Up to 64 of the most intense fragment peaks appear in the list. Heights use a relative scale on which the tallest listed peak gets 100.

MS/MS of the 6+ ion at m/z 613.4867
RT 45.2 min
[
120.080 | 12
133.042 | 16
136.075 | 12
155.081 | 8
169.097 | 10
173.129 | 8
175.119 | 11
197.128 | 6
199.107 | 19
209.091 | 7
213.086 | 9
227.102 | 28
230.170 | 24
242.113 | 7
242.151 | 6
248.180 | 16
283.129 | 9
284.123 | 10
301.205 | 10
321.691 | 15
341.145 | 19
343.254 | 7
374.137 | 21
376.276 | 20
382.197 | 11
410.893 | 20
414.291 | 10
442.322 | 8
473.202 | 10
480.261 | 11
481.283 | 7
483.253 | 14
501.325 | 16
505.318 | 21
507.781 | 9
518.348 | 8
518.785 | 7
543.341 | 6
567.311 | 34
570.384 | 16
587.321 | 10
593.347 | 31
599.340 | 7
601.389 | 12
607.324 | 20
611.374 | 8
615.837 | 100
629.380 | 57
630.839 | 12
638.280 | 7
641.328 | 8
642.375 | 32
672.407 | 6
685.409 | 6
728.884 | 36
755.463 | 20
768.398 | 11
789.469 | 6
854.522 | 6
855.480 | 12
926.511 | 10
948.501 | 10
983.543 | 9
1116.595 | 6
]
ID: (tmt)-ALSQPEAGPGEPDQLTASLQPEPPAPARPSAGGPR, probability 0.90
Molecular formula: C156[13C]4H256N45[15N]O53
Matched intensity: 56%
Cleavages seen: 13 of 34
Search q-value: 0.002
Order not fixed by the main ion series: P5-E6, P9-Q20, P21-E22, A25-R28, P29-P34
Fragment matches: 155.08 [int GP]; 169.10 [int PA]; 175.12 [y1]; 199.11 [int PE-CO]; 209.09 [int PE-H2O]; 213.09 [int PD]; 227.10 [int PE]; 230.17 [intact tag]; 242.15 [int QL]; 284.12 [int PGE]; 301.21 [b1]; 341.15 [int PDQ]; 410.89 [y13³⁺]; 414.29 [b2]; 501.33 [b3]; 518.79 [y11²⁺]; 567.31 [y12²⁺]; 601.39 [a4]; 607.32 [y13-NH3²⁺]; 611.37 [b4-H2O]; 615.84 [y13²⁺]; 629.38 [b4]; 641.33 [y7]; 728.88 [y15²⁺]; 855.48 [b6]; 926.51 [b7]; 948.50 [y10-NH3]; 983.54 [b8]; 1116.60 [y12-NH3]

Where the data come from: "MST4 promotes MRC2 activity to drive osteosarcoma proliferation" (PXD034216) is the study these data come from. Species: Homo sapiens. Sample details: strain: SaOS-2; material: osteosarcoma cells; tmt mix: MST4 overexpression and empty vector control, three replicates each. Peptides were generated by digestion with trypsin. Peptides were fragmented with HCD and the spectra were recorded on Orbitrap Fusion.